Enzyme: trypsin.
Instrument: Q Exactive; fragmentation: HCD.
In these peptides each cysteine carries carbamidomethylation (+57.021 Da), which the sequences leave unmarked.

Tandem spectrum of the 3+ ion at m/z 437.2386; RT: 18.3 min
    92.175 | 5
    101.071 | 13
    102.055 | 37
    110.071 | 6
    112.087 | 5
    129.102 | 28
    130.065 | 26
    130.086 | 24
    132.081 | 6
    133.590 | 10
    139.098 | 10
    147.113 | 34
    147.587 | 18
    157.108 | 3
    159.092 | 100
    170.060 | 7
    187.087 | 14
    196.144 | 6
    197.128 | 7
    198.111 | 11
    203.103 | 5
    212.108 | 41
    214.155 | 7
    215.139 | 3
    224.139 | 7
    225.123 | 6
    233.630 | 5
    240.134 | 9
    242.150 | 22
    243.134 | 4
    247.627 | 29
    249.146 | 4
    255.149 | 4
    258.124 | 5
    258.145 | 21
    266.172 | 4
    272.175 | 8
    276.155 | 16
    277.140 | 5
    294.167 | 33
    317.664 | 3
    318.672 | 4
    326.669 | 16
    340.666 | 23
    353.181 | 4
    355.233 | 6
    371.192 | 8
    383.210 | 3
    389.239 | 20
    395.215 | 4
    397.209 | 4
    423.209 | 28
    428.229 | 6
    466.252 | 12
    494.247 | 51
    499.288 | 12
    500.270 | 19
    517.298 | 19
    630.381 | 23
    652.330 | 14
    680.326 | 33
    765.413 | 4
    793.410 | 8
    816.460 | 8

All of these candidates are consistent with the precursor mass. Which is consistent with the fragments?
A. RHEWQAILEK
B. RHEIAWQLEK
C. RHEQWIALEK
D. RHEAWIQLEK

Choice D (RHEAWIQLEK).

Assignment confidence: firm
Fragment matches:
* 159.09 = W immonium
* 494.25 = b4
* 212.11 = b3²⁺
* 102.06 = E immonium
* 147.11 = y1
* 294.17 = b2
* 680.33 = b5
* 247.63 = b4²⁺
* 423.21 = b3
* 129.10 = y1-H2O
* 130.09 = y1-NH3
* 340.67 = b5²⁺
* 630.38 = y5
* 242.15 = internal IQ
* 258.15 = y2-H2O
* 389.24 = y3
* 500.27 = y4-NH3
* 517.30 = y4
* 147.59 = b2²⁺
* 276.16 = y2
* 652.33 = a5
* 101.07 = Q immonium
* 466.25 = a4
* 499.29 = y4-H2O
* 371.19 = internal QLE
* 816.46 = y6
* 793.41 = b6
* 214.16 = internal IQ-CO
* 110.07 = H immonium
* 428.23 = internal WIQ
* 225.12 = internal LE-H2O
* 355.23 = internal IQL
* 203.10 = b3-H2O²⁺
* 277.14 = b2-NH3
* 112.09 = R-NH3 immonium
* 258.12 = internal AW
* 266.17 = a2
* 765.41 = a6
* 397.21 = b6²⁺
* 243.13 = internal LE
* 353.18 = internal QLE-H2O
* 395.22 = a3
* 215.14 = internal LE-CO